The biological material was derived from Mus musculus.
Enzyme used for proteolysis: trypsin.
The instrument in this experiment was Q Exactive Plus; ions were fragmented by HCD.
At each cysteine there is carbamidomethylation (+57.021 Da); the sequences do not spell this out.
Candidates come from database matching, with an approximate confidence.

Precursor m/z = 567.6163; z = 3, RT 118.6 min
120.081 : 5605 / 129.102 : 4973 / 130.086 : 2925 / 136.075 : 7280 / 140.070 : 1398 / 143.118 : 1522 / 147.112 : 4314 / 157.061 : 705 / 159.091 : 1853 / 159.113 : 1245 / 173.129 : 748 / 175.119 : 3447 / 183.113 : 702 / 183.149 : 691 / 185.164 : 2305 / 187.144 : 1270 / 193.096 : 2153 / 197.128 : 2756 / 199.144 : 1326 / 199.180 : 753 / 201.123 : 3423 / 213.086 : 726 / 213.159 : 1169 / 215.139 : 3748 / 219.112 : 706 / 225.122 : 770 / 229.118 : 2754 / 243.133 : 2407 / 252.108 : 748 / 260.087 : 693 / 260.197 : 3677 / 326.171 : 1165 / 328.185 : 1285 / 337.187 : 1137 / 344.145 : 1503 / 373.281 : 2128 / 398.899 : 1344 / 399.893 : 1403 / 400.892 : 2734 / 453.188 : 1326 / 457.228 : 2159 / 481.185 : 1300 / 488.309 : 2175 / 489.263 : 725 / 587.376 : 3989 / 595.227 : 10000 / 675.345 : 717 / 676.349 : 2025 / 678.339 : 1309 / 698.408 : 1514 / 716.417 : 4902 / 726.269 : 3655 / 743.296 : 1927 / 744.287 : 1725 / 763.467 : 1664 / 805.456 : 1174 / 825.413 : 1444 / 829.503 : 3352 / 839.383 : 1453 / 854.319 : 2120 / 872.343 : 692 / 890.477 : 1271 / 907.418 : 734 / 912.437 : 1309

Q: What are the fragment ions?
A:
* 129.102 = y1-18
* 130.086 = y1-17
* 147.112 = y1
* 187.144 = y3(2+)
* 213.086 = b2-18
* 260.197 = y2
* 328.185 = int(VDL)
* 344.145 = int(EVD)
* 373.281 = y3
* 457.228 = int(LEVD)
* 481.185 = b4-18
* 488.309 = y4
* 587.376 = y5
* 595.227 = b5-18
* 698.408 = y6-18
* 716.417 = y6
* 726.269 = b6-18
* 744.287 = b6
* 829.503 = y7
* 854.319 = b7-18
* 872.343 = b7

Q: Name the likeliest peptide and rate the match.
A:
#1 ETMHNMQLEVDLLK - 99%

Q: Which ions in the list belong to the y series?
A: y1, y2, y3, y4, y5, y6 and y7.